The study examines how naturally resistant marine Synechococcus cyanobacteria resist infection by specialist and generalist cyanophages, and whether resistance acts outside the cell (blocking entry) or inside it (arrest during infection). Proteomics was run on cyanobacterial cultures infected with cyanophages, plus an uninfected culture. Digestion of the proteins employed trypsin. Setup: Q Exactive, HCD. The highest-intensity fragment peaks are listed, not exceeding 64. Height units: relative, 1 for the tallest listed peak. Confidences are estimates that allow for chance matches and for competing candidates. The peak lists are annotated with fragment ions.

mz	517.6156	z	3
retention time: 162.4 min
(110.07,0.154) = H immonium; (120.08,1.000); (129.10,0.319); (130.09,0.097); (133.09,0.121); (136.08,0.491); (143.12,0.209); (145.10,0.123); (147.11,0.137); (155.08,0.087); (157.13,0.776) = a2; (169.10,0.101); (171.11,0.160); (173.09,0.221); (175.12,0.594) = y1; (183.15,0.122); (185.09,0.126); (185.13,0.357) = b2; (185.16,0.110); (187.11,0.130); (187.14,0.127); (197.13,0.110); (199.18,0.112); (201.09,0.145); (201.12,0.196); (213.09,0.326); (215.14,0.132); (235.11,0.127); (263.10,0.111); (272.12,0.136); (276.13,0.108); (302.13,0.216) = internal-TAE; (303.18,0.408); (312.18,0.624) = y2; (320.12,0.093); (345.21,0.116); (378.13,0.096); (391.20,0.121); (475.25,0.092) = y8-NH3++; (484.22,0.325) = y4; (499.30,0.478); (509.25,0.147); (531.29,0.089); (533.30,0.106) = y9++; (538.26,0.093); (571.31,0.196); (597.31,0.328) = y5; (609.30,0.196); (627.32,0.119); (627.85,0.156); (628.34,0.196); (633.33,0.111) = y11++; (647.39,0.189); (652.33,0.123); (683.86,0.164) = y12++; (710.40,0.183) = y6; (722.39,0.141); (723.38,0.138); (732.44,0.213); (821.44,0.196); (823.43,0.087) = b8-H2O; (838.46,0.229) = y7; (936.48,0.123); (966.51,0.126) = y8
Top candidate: ALTAEVQQLLGDHR
Confidence: 50%
Other possibilities: AITAEVQQLLGDHR (prob. 50%)
The I/L forms fit the peaks equally well.
Observed mass: 1549.825 Da